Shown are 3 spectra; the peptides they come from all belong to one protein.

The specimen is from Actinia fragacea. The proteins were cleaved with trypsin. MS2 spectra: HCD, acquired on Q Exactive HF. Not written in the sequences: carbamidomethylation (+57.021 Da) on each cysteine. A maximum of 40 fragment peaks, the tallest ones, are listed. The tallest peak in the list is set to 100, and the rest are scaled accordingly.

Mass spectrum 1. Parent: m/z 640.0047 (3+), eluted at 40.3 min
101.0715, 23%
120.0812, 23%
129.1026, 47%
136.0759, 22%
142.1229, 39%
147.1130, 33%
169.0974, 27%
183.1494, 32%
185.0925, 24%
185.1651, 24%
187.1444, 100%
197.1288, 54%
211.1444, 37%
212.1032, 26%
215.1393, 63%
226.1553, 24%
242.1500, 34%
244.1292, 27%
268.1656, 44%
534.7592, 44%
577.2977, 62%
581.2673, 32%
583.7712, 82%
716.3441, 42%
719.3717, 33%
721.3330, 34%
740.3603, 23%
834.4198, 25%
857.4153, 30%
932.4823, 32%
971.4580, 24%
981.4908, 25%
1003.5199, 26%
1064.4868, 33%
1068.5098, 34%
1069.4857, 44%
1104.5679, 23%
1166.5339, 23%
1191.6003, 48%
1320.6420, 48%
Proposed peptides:
#1 LTAALQESTANVEEWKK - 99%
What each peak is:
Q immonium: 101.0715
y1-H2O: 129.1026
y1: 147.1130
a2: 187.1444
b2-H2O: 197.1288
b2: 215.1393
int TAA: 244.1292
b3-H2O: 268.1656
y12-NH3++: 716.3441
y5: 719.3717
y7: 932.4823
y8: 1003.5199
y9: 1104.5679
y10: 1191.6003
y11: 1320.6420

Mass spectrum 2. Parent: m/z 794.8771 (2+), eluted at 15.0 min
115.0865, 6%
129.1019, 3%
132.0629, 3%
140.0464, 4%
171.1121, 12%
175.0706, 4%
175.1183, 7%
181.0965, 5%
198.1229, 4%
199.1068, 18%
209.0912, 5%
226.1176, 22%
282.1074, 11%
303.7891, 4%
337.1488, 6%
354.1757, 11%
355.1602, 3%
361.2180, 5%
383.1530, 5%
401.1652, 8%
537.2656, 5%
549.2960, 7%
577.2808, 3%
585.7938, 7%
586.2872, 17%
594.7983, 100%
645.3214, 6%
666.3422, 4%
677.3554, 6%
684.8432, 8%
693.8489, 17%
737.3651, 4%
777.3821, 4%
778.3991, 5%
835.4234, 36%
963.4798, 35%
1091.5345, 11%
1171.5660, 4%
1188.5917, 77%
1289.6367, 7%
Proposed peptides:
#1 DSPTPQQGTQTSSVR - 99%
What each peak is:
int PT-CO: 171.1121
a2: 175.0706
y1: 175.1183
int PT-H2O: 181.0965
int PQ-CO: 198.1229
int PT: 199.1068
int PQ: 226.1176
b3-H2O: 282.1074
int PQQ: 354.1757
y3: 361.2180
b4-H2O: 383.1530
b4: 401.1652
y10-H2O++: 537.2656
y5: 549.2960
y11-H2O++: 585.7938
y11-NH3++: 586.2872
y11++: 594.7983
y12++: 645.3214
y6: 677.3554
y13-H2O++: 684.8432
y13++: 693.8489
y14++: 737.3651
y7: 778.3991
y8: 835.4234
y9: 963.4798
y10: 1091.5345
y11-NH3: 1171.5660
y11: 1188.5917
y12: 1289.6367

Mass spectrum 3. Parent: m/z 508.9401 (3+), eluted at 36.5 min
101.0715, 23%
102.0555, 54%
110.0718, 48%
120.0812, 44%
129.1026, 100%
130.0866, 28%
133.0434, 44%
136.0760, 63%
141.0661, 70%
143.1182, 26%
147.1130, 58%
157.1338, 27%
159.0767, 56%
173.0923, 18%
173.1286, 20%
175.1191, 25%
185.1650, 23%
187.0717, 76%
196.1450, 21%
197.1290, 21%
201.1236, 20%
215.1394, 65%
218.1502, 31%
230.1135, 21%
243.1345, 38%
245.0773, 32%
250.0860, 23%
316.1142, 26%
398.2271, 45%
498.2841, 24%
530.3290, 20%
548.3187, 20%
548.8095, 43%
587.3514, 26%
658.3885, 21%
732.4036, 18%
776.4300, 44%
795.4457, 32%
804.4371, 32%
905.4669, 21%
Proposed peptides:
#1 ADELTSLHQAIQAK - 99%
What each peak is:
Q immonium: 101.0715
E immonium: 102.0555
H immonium: 110.0718
y1-H2O: 129.1026
y1-NH3: 130.0866
y1: 147.1130
a2: 159.0767
b2: 187.0717
y2-NH3: 201.1236
y2: 218.1502
b3: 316.1142
y7++: 398.2271
y9++: 498.2841
y5: 530.3290
y10++: 548.8095
y6: 658.3885
y7: 795.4457

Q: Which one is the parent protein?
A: Homer protein homolog 2-like isoform X1 (LOC116294609, A0A6P8HSD5, Actinia tenebrosa).

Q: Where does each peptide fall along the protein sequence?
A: DSPTPQQGTQTSSVR (156-170), LTAALQESTANVEEWKK (267-283), ADELTSLHQAIQAK (385-398).

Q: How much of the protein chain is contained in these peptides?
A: 46 of 415 residues covered (11%).